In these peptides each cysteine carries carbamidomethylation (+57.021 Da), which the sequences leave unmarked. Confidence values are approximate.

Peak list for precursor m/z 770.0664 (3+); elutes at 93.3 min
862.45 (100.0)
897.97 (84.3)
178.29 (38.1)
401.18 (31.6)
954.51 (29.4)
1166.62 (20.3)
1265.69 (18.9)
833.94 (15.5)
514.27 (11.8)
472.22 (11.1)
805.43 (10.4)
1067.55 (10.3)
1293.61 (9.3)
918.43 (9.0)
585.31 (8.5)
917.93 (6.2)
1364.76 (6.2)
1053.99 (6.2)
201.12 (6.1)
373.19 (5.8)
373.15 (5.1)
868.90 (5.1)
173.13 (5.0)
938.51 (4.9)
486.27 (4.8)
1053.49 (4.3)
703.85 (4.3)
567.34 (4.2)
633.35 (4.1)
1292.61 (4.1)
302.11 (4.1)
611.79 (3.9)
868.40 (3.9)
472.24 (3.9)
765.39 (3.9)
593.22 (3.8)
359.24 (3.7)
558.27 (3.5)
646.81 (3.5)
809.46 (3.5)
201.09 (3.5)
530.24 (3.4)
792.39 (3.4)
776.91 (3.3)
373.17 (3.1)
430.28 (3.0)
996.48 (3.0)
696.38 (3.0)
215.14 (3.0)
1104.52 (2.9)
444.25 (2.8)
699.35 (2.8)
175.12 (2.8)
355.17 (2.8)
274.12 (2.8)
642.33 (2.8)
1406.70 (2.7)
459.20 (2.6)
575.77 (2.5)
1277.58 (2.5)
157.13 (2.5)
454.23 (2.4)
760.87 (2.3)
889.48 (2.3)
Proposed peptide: D[Dehydrated]GFVIAGGGGMVVVEELEHALAR (0.85)
Modifications: dehydration on D1 | Precursor error: +4.0 ppm | Bonds covered: 18 of 22 | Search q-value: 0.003 | From protein: 3-oxoacyl-[acyl-carrier-protein] synthase 1 (fabB, P0A953) | Residues: 227-249 | Organism: Escherichia coli | Residues the ladder does not order: D1-F3, G10-M11, L21-A22
Fragment assignments: y17++ 862.45; y18++ 897.97; b4 401.18; y19++ 954.51; y10 1166.62; y11 1265.69; y16++ 833.94; b5 514.27; y15++ 805.43; y9 1067.55; b6 585.31; y12 1364.76; a4 373.19; y8 938.51; a5 486.27; y5 567.34; y11++ 633.35; b3 302.11; y3 359.24; y7 809.46; y14++ 776.91; y4 430.28; y6 696.38; b8 699.35; y1 175.12; a3 274.12; b7 642.33

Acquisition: The biological material was derived from Escherichia coli. Experimental condition: fraction: peptide SEC fraction 7. Enzymatic digestion was performed using trypsin. Instrument = Orbitrap Fusion Lumos; fragmentation = HCD.